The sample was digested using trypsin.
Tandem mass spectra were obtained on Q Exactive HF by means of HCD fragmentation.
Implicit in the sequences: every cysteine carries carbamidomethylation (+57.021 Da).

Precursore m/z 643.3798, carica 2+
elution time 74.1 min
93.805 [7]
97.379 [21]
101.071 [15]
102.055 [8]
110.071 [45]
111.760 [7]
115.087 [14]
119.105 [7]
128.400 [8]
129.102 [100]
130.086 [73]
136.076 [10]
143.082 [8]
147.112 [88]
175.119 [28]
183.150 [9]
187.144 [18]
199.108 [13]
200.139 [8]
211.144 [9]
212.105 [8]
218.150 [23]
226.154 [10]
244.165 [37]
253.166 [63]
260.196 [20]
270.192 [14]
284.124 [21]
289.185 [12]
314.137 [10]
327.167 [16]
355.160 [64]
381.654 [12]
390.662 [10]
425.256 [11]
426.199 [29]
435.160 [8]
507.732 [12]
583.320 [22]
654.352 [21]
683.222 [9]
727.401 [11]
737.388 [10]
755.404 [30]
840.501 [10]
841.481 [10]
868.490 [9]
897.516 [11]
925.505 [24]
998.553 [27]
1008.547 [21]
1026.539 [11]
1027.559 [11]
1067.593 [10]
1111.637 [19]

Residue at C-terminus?
Lysine, i.e. K.

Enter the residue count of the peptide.
The peptide is 12 residues long.

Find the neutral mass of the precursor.
1284.745 Da, found by subtracting 1.00728 from the m/z and multiplying the difference by 2.

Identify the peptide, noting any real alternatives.
LRPTDATLGTLK (high, 99%)

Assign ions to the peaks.
129.10 y(1)-H2O
130.09 y(1)-NH3
147.11 y(1)
253.17 b(2)-NH3
260.20 y(2)
270.19 b(2)
314.14 internal-PTD
583.32 b(5)
654.35 b(6)
737.39 b(7)-H2O
755.40 b(7)
868.49 b(8)
897.52 a(9)
925.51 b(9)
998.55 y(10)-H2O
1008.55 b(10)-H2O
1026.54 b(10)

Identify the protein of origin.
Cilia- and flagella-associated protein 52 (CFAP52, A8ILK1), residues 183 to 194 (other genes whose proteins hold it: 1).

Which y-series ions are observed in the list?
y1 and y2.

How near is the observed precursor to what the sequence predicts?
The expected m/z is 643.3774, making the error +3.8 ppm.